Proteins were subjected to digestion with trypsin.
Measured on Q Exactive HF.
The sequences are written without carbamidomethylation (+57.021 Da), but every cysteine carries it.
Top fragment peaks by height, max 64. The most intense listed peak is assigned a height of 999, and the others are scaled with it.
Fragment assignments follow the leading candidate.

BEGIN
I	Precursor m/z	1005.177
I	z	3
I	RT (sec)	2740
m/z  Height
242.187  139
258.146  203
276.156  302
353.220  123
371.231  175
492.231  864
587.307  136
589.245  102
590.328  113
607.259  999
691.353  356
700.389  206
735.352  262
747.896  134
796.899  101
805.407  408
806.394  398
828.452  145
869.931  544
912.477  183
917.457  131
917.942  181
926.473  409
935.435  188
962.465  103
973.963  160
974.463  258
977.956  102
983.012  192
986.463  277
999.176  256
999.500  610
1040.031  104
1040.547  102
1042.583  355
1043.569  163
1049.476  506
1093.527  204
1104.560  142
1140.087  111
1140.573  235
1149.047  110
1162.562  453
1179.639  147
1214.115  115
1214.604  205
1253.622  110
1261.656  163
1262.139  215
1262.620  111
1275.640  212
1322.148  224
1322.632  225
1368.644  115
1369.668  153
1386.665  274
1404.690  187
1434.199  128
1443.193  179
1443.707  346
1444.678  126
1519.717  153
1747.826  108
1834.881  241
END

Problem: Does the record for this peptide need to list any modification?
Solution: Yes. Present: deamidation on N22.

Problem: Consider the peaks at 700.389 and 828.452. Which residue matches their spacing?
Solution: A difference of 128.063 is observed; it matches glutamine (Q), residue mass 128.059.

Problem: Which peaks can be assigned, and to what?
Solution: 276.156 -> y2; 492.231 -> y4; 607.259 -> y5; 735.352 -> y6; 806.394 -> y7; 935.435 -> y8; 1049.476 -> y9; 1162.562 -> y10; 1275.640 -> y11; 1404.690 -> y12; 1519.717 -> y13; 1747.826 -> y15; 917.942 -> y16++; 986.463 -> y17++; 1093.527 -> y19++; 1322.148 -> y23++; 1386.665 -> y24++; 1443.193 -> y25++; 962.465 -> y25+++; 242.187 -> b2; 371.231 -> b3; 587.307 -> b5; 700.389 -> b6; 828.452 -> b7; 1042.583 -> b9; 1179.639 -> b10; 590.328 -> b10++; 691.353 -> b12++; 747.896 -> b13++; 805.407 -> b14++; 869.931 -> b15++; 926.473 -> b16++; 983.012 -> b17++; 1040.031 -> b18++; 1104.560 -> b19++; 1140.087 -> b20++; 1369.668 -> b24++; 1434.199 -> b25++; 258.146 -> y2-H2O; 589.245 -> y5-H2O; 977.956 -> y17-NH3++; 1149.047 -> y20-NH3++; 353.220 -> b3-H2O; 912.477 -> b8-NH3; 796.899 -> b14-NH3++; 999.176 -> prec-H2O+++; 999.500 -> prec-NH3+++

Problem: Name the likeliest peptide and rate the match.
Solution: KLESELQTLHSDLDELLNEAKN(+0.98)SEEK
Reliability: almost certain, 99%